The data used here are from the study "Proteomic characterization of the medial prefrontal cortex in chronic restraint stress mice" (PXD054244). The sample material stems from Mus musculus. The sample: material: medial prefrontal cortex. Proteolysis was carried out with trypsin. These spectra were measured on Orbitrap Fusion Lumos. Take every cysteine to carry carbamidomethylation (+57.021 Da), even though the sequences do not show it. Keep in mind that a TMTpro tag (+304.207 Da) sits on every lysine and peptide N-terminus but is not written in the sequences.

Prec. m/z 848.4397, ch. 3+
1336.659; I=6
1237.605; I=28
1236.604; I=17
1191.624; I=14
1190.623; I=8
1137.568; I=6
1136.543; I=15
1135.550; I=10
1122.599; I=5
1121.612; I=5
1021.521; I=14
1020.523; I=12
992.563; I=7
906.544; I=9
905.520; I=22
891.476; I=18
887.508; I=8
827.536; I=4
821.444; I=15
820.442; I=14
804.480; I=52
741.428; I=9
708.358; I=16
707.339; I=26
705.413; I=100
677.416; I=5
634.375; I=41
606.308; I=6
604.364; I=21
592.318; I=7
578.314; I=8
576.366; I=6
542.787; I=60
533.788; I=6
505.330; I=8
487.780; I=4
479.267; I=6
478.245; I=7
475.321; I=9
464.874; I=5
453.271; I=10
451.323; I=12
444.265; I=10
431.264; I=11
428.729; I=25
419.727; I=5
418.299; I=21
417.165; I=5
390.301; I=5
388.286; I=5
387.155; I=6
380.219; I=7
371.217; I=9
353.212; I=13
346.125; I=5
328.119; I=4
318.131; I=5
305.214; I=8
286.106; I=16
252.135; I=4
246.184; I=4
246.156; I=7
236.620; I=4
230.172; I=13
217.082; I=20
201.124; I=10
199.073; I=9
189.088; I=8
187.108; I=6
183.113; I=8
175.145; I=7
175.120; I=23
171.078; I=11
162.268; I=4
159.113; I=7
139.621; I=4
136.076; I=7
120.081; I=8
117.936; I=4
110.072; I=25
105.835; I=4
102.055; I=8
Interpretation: LSEAVTSESVTDEAITQTMAR (prob. 0.99)
Modified residues: only the fixed ones
Elemental formula: C99[13C]7H180N26[15N]2O41S
Calculated monoisotopic mass: 2542.2757 Da
Precursor error: +8.5 ppm
Observed mass: 2542.297 Da
Identified fragments: 175.12 y1, 246.16 y2, 478.25 y4, 606.31 y5, 707.34 y6, 820.44 y7, 891.48 y8, 1020.52 y9, 1135.55 y10, 1236.60 y11, 418.30 b1, 505.33 b2, 634.38 b3, 705.41 b4, 804.48 b5, 905.52 b6, 992.56 b7, 1121.61 b8, 887.51 b6-H2O, 1190.62 b9-H2O, 390.30 a1, 677.42 a4, 159.11 internal SV-CO, 171.08 internal TS-H2O, 183.11 internal VT-H2O, 187.11 internal SV, 189.09 internal TS, 199.07 internal SE-H2O, 201.12 internal VT, 217.08 internal SE, 318.13 internal TSE, 346.13 internal TDE, 417.17 internal TDEA, 102.06 immonium E, 305.21 whole tag, 1021.52 y9 isotope